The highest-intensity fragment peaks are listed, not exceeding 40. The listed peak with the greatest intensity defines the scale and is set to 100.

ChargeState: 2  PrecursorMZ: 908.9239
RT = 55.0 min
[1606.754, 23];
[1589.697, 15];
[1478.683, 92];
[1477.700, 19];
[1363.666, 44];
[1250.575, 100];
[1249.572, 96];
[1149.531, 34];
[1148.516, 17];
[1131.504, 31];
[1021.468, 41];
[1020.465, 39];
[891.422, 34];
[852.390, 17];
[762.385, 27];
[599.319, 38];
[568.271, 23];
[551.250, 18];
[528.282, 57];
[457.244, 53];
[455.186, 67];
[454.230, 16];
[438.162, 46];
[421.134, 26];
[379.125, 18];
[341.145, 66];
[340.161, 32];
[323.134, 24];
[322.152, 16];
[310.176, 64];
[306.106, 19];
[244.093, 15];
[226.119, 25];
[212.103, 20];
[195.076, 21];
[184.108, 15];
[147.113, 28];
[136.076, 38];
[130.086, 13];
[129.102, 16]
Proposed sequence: NPQDITQEEYAAFYK [99%]
Modified residues: none | Formula: C82H117N19O28 | Calculated mass: 1815.8315 Da | Species: Sordaria macrospora | Observed mass: 1815.833 Da | Stretches of unproven order: N1-P2
Explained peaks: [(147.113, "y1"), (310.176, "y2"), (457.244, "y3"), (528.282, "y4"), (599.319, "y5"), (762.385, "y6"), (891.422, "y7"), (1020.465, "y8"), (1148.516, "y9"), (1249.572, "y10"), (212.103, "b2"), (340.161, "b3"), (455.186, "b4"), (568.271, "b5"), (129.102, "y1-H2O"), (130.086, "y1-NH3"), (1131.504, "y9-NH3"), (195.076, "b2-NH3"), (322.152, "b3-H2O"), (323.134, "b3-NH3"), (438.162, "b4-NH3"), (551.250, "b5-NH3"), (184.108, "a2"), (226.119, "internal PQ"), (244.093, "internal QD"), (341.145, "internal PQD"), (454.230, "internal PQDI"), (136.076, "imm. Y"), (1021.468, "y8 13C"), (1250.575, "y10 13C")]

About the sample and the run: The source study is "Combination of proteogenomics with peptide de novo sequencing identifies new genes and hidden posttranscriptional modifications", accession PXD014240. The sample was prepared from Sordaria macrospora. Recorded for this sample: strain: R19027 (wild type); genotype: wild type; genome: PRJNA391581; material: mycelium; time: 7 days; medium: BMM liquid medium; method: trypsin digestion, pH 8. Proteolysis: trypsin.